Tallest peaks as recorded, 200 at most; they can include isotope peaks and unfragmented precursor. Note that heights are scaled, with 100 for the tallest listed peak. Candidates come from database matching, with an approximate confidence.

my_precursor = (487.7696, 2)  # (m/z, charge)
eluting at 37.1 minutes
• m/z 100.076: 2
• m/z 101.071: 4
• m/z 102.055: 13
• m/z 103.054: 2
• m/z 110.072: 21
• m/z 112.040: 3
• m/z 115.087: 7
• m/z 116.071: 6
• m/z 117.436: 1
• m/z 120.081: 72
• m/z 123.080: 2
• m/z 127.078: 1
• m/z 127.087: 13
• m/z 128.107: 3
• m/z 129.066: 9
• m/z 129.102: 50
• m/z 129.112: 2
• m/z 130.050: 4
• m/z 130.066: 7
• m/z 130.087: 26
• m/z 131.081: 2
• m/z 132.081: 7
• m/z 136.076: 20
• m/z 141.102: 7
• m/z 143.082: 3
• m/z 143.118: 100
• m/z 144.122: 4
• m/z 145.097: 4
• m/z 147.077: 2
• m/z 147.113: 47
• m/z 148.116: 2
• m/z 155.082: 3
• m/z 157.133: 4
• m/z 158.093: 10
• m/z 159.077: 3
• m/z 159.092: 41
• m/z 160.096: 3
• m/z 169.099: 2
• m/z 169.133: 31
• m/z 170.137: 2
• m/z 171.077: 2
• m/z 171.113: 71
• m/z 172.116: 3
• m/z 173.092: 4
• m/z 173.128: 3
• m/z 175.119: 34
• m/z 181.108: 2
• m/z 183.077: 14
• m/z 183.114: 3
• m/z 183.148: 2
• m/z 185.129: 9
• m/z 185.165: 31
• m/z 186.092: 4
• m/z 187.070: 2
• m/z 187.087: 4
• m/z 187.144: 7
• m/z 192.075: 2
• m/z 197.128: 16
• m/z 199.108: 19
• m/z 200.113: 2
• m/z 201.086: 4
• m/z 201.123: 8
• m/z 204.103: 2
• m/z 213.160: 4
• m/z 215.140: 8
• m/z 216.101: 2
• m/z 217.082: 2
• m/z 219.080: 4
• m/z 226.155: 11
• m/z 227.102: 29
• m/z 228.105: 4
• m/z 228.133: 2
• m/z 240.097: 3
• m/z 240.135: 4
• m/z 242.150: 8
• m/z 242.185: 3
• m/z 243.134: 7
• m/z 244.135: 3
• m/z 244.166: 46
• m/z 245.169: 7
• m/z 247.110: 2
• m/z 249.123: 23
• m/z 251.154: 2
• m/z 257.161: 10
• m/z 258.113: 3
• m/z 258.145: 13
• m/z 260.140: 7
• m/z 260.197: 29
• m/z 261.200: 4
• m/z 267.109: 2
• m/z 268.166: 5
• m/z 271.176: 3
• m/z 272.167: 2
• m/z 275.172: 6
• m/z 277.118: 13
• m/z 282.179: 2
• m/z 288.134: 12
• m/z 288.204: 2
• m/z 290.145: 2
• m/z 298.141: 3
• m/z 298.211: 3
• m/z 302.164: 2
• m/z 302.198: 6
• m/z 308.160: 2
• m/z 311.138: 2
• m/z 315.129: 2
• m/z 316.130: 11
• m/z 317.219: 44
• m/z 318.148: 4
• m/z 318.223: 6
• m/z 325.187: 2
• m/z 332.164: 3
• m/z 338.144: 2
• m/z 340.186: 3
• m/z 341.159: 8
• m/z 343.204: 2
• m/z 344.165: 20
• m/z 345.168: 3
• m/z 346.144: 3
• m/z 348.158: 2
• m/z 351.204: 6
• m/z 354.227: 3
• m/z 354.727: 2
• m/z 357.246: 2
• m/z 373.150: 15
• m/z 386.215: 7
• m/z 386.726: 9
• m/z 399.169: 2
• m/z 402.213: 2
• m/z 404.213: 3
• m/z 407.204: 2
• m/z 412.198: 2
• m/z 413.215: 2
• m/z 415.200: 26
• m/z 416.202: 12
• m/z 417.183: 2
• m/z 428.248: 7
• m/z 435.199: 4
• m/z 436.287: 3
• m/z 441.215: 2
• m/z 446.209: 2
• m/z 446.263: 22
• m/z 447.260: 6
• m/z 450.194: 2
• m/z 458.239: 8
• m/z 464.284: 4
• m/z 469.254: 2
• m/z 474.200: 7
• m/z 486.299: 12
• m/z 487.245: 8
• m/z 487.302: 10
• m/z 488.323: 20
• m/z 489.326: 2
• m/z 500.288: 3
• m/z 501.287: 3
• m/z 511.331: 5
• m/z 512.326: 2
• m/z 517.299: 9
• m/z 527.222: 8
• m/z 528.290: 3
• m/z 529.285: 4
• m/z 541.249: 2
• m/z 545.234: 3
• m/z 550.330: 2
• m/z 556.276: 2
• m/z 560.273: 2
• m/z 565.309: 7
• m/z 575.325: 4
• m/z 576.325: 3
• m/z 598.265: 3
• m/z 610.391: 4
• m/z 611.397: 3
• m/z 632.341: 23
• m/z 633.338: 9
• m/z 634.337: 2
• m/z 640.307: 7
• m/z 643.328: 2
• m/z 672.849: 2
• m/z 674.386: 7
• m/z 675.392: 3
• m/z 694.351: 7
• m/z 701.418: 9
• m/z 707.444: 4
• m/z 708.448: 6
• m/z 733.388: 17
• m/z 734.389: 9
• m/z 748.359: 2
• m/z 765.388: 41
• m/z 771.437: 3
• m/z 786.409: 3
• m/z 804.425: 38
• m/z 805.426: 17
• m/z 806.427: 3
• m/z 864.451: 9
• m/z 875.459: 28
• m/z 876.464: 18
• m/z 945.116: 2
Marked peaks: 147.113 -> y1 | 260.197 -> y2 | 317.219 -> y3 | 446.263 -> y4 | 632.341 -> y5 | 733.388 -> y6 | 804.425 -> y7 | 875.459 -> y8 | 171.113 -> b2 | 242.150 -> b3 | 129.102 -> y1-H2O | 130.087 -> y1-NH3 | 242.185 -> y2-H2O | 428.248 -> y4-H2O | 308.160 -> y5-NH3^2 | 786.409 -> y7-H2O | 325.187 -> b4-H2O | 640.307 -> b6-H2O | 143.118 -> a2 | 373.150 -> int. WEG | 474.200 -> int. TWEG | 102.055 -> E immonium | 159.092 -> W immonium | 144.122 -> a2 iso1 | 148.116 -> y1 iso1 | 160.096 -> W immonium iso1 | 172.116 -> b2 iso1 | 261.200 -> y2 iso1 | 318.223 -> y3 iso1 | 734.389 -> y6 iso1 | 805.426 -> y7 iso1 | 806.427 -> y7 iso2 | 876.464 -> y8 iso1
Putative peptide: VAATWEGIK
Match probability: 99%
Alternative assignments: none close
Chemical formula: C45H71N11O13
Intensity explained: 38%
Cleavages seen: 8 of 8
Protein: Transaldolase (PTTT1_LOCUS7228, A0A8J9X1Q8)
Position in protein: 59-67

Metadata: The sample originates from Phaeodactylum tricornutum. Sample conditions: strain: Pt1 CCMP2561; material: cells; time: 7 days. The peptides come from proteins digested with trypsin. The measurements used Q Exactive HF as the mass spectrometer and HCD for fragmentation.